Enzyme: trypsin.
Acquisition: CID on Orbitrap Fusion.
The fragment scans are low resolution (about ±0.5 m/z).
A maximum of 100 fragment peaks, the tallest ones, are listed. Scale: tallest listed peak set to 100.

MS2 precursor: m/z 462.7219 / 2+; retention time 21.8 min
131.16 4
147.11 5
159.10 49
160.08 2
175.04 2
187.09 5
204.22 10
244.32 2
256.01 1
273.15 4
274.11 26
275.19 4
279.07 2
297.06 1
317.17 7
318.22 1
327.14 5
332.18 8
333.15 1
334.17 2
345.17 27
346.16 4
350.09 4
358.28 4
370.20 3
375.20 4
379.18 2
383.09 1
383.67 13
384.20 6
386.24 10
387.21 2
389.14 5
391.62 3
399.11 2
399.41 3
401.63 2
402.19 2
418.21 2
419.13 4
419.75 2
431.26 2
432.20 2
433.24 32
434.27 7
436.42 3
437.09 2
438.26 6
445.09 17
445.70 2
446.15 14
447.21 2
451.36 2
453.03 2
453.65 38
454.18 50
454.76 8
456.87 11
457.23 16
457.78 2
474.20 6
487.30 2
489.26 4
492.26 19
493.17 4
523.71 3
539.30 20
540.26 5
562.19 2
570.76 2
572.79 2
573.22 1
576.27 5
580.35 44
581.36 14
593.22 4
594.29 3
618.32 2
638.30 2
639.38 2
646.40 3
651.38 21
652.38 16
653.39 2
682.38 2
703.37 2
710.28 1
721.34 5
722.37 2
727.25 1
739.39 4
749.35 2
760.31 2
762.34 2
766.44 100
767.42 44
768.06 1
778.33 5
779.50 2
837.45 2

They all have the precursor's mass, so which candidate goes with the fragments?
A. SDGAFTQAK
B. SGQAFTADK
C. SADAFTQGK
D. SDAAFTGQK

SADAFTQGK, listed as C. The b and y ions that match come to 9 for A, 10 for B, 17 for C and 14 for D.

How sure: high
Fragment matches:
131.16	a2
147.11	y1
159.10	b2
187.09	y2-NH3
204.22	y2
274.11	b3
327.14	b4-H2O
332.18	y3
345.17	b4
383.67	y7++
433.24	y4
434.27	y4 M+1
454.18	precursor-H2O++
474.20	b5-H2O
492.26	b5
493.17	b5 M+1
580.35	y5
581.36	y5 M+1
593.22	b6
651.38	y6
721.34	b7
722.37	b7 M+1
766.44	y7
767.42	y7 M+1
778.33	b8
779.50	b8 M+1